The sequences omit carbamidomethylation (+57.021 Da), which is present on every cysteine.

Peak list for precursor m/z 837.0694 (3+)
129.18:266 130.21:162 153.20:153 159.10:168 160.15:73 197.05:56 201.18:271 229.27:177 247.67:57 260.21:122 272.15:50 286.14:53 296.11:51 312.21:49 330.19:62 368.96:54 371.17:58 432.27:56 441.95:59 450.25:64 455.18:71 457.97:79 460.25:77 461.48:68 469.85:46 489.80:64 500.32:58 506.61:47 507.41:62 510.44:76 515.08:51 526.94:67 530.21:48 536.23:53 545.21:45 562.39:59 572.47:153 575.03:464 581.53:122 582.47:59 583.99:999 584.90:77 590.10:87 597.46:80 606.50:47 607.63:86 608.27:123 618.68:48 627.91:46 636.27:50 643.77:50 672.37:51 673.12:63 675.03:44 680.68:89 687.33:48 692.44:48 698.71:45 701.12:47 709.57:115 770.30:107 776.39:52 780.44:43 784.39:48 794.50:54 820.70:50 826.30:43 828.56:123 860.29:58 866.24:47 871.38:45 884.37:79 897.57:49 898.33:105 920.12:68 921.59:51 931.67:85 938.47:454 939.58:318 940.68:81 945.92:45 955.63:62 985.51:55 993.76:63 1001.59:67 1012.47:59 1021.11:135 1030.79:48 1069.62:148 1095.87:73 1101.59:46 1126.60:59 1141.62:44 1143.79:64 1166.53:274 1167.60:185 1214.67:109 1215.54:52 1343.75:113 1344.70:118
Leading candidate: IKDPDEWTTGAEPMTGAQASYLK
Est. probability: 99%
Also possible: nothing close
Monoisotopic mass: 2508.1843 Da
Mass error: +0.8 ppm
Matched intensity: 48%
Cleavages seen: 12 of 22
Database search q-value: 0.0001
From protein: DUF3072 domain-containing protein (BK022_06860, A0A1S1PBB4)
Position in protein: 30-52
Order taken from the database: I1-W7, T9-G10, T15-G16, S20-Y21, L22-K23
Peak identities: 583.99 = y11^2; 575.03 = y11-H2O^2; 938.47 = y9; 939.58 = y9 M+1; 1166.53 = y11; 129.18 = y1-H2O; 1167.60 = y11 M+1; 159.10 = Imm-W; 572.47 = b10^2; 1069.62 = y10; 608.27 = b11^2; 260.21 = y2; 581.53 = y5; 1344.70 = b12 M+1; 709.57 = y6; 1343.75 = b12; 1214.67 = b11; 884.37 = b7; 510.44 = y4; 582.47 = y5 M+1; 985.51 = b8; 1215.54 = b11 M+1; 921.59 = y9-NH3; 672.37 = b12^2; 780.44 = y7

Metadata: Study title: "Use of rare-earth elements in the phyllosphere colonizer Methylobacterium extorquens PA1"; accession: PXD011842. The sample was prepared from Methylorubrum extorquens PA1. Experimental condition: strain: PA1; material: bacterial cells; setting: in planta (Arabidopsis thaliana phyllosphere). The proteins had been digested by trypsin. The measurements used Orbitrap Fusion as the mass spectrometer and HCD for fragmentation. Low-resolution MS/MS; allow 0.5 m/z on fragment masses.